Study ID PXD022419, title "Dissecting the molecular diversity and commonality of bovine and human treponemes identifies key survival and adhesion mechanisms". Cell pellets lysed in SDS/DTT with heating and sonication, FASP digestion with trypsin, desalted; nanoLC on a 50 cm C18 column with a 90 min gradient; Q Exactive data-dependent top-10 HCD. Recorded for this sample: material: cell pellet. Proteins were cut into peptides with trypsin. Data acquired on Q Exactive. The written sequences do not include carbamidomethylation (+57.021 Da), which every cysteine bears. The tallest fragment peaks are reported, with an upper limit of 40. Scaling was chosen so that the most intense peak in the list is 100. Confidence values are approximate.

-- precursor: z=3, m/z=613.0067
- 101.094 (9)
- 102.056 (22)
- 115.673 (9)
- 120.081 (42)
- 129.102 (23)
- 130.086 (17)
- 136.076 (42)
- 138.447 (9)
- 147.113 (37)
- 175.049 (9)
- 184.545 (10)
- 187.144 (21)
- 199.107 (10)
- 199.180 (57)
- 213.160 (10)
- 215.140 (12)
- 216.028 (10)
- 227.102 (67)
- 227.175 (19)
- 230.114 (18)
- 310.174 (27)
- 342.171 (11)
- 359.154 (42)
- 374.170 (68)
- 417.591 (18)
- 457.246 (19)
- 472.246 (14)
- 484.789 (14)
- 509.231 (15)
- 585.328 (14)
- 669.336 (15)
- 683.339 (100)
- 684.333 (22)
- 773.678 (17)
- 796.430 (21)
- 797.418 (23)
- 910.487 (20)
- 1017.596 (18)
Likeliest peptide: LITQELETILPEFYK
Confidence: 0.99
Explained intensity: 79%; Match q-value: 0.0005; Protein match: Glycerol-3-phosphate dehydrogenase [NAD(P)+] (gpsA, A0A0B7GXJ9); Location: 125-139; Precursor neutral mass: 1835.998 Da
Annotation:
ion	m/z
y5	683.34
int(PEF)	374.17
int(PE)	227.10
a2	199.18
imm. F	120.08
int(TQE)	359.15
imm. Y	136.08
y1	147.11
y2	310.17
y13-NH3++	797.42
y1-H2O	129.10
imm. E	102.06
y6	796.43
int(IT-CO)	187.14
b8-H2O	910.49
b2	227.18
y3	457.25
int(TQ)	230.11
y1-NH3	130.09
b5	585.33
int(IT)	215.14
y5++	342.17
int(PE-CO)	199.11